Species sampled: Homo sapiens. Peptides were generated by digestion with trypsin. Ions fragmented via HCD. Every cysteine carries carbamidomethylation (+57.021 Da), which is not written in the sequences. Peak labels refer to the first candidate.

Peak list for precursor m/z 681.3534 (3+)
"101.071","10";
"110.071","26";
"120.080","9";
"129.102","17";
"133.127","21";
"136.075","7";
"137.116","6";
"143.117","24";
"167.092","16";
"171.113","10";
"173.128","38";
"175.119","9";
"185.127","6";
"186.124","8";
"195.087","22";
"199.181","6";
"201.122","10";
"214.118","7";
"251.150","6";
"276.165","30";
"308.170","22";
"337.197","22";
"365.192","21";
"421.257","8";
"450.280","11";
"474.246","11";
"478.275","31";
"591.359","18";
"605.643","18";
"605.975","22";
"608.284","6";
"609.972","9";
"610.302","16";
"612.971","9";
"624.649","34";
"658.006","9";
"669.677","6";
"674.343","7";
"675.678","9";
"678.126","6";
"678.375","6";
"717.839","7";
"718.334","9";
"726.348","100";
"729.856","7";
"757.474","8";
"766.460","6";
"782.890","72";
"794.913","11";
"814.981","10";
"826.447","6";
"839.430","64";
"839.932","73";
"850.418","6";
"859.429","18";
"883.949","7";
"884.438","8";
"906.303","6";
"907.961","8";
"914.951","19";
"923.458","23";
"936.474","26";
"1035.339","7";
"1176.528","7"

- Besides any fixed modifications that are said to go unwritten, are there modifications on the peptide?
  None to report.

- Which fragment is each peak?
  {"726.348": "y11^2", "839.932": "y13^2 isotope", "782.890": "y12^2", "839.430": "y13^2", "624.649": "y15^3", "478.275": "b5", "276.165": "y2", "936.474": "y15^2", "110.071": "Imm-H", "143.117": "a2", "337.197": "a4", "195.087": "int. GH", "605.975": "y14^3 isotope", "308.170": "int. GHL", "365.192": "b4", "591.359": "b6", "605.643": "y14^3", "167.092": "int. GH-28", "450.280": "a5", "474.246": "y7^2", "171.113": "b2", "718.334": "y11-17^2 isotope", "120.080": "Imm-F", "175.119": "y1", "675.678": "precursor-17^3", "907.961": "y14^2", "421.257": "int. GHLI", "717.839": "y11-17^2", "883.949": "b15^2", "251.150": "int. HL"}

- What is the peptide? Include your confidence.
  AVGHLIPFMEKEREETR
Conf.: 0.99